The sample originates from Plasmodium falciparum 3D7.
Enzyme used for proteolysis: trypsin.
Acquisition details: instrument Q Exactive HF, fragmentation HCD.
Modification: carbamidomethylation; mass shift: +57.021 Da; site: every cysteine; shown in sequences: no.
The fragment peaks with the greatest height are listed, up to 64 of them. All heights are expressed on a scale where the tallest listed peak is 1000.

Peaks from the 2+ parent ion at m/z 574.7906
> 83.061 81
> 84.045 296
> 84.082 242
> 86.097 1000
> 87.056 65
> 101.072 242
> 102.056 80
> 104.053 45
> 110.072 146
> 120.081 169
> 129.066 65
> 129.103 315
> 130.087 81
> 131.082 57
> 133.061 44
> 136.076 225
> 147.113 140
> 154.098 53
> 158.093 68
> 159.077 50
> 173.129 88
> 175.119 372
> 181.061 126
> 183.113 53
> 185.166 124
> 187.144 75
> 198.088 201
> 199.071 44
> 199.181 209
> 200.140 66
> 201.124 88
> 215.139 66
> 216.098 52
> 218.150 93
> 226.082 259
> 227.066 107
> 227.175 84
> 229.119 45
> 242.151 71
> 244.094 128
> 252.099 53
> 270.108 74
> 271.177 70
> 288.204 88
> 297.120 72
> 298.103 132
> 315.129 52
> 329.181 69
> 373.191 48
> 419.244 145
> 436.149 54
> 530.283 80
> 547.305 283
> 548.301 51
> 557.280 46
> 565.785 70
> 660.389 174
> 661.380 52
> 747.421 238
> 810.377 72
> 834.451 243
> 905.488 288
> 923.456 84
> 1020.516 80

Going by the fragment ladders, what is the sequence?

With a charge of 2+, the precursor at m/z 574.7906 amounts to 1147.567 Da as a neutral molecule.

y ladder as read from the C-terminus, with water plus a proton (19.018) as the base:
y1 175.119: +156.101 = R
y2 288.204: +113.085 = L/I
y3 419.244: +131.040 = M
y4 547.305: +128.061 = Q
y5 660.389: +113.084 = L/I
y6 747.421: +87.032 = S
y7 834.451: +87.030 = S
y8 905.488: +71.037 = A
y9 1020.516: +115.028 = D
Difference between MH+ and the last y ion: 128.06 = Q

b ladder, read from the N-terminal end, beginning with a proton (1.007):
b2 244.094: +243.087 = perhaps D + Q, or E + N, or G + W (order unknown)
b3 315.129: +71.035 = A

Matched peptide: QDASSIQMLR. Calculated mass: 1147.566 Da. These steps cannot tell L from I.

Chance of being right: 0.99
Fragment annotation: imm. Q-NH3 (84.045), imm. L/I (86.097), a1 (101.072), imm. M (104.053), int(AS-CO) (131.082), y1-NH3 (158.093), int(AS) (159.077), int(SI-CO) (173.129), y1 (175.119), int(SI-H2O) (183.113), int(SI) (201.124), a2 (216.098), b2-H2O (226.082), b2-NH3 (227.066), int(IQ) (242.151), b2 (244.094), y2-NH3 (271.177), y2 (288.204), b3-H2O (297.120), b3-NH3 (298.103), b3 (315.129), int(SIQ) (329.181), int(IQM) (373.191), y3 (419.244), y4-NH3 (530.283), y4 (547.305), precursor-H2O(2+) (565.785), y5 (660.389), y6 (747.421), y7 (834.451), y8 (905.488), y9 (1020.516)